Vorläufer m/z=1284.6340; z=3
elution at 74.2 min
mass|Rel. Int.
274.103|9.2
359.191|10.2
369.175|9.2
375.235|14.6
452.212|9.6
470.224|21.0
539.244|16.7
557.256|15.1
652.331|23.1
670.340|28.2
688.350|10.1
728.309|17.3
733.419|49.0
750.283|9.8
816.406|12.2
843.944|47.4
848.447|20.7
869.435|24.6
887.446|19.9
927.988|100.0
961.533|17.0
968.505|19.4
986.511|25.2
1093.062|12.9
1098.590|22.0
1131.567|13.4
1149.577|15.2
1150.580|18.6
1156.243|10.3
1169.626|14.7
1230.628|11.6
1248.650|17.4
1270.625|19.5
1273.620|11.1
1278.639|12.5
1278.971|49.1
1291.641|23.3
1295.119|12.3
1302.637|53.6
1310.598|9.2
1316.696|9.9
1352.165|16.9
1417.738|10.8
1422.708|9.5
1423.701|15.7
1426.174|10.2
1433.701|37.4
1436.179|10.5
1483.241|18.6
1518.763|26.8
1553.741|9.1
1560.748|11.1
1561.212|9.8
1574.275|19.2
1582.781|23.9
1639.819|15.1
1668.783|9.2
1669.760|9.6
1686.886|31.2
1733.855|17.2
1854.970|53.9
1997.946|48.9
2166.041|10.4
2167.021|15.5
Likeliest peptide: EGSITSIQAVYVPADDLTDPAPATTFAHLDGTTVLSR plus a sodium ion in place of a proton (+21.982 Da), site not determined (90%)
Ions assigned: 274.10 (b3), 359.19 (internal GSIT), 369.18 (b4-H2O), 375.24 (y3), 470.22 (b5-H2O), 557.26 (b6-H2O), 670.34 (b7-H2O), 688.35 (b7), 733.42 (y7), 816.41 (b8), 843.94 (y16 2+), 848.45 (y8), 869.44 (b9-H2O), 887.45 (b9), 927.99 (y18 2+), 961.53 (y9), 968.51 (b10-H2O), 986.51 (b10), 1098.59 (y10), 1131.57 (b11-H2O), 1149.58 (b11), 1150.58 (b11 M+1), 1169.63 (y11), 1230.63 (b12-H2O), 1248.65 (b12), 1278.64 (precursor-H2O 3+), 1278.97 (precursor-NH3 3+), 1302.64 (y25 2+), 1316.70 (y12), 1352.17 (y26 2+), 1417.74 (y13), 1433.70 (y27 2+), 1483.24 (y28 2+), 1574.28 (y30-NH3 2+), 1582.78 (y30 2+), 1668.78 (b16), 1686.89 (y16), 1854.97 (y18), 1997.95 (b19), 2166.04 (b21)

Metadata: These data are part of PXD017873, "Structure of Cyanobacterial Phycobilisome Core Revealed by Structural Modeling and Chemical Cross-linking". The biological material was derived from Synechocystis sp. PCC 6803 substr. GT-S. The study aims to model the structure of the cyanobacterial phycobilisome core and its coupling to the photosystems. Isolated phycobilisome core preparations were cross-linked with an isotope-coded cross-linker, and the cross-links were identified by mass spectrometry. The cross-link restraints were combined with homology modeling. The sample: treatment: BS3 chemical cross-linking. The sample was digested using trypsin. The experiment used Q Exactive HF as its mass spectrometer.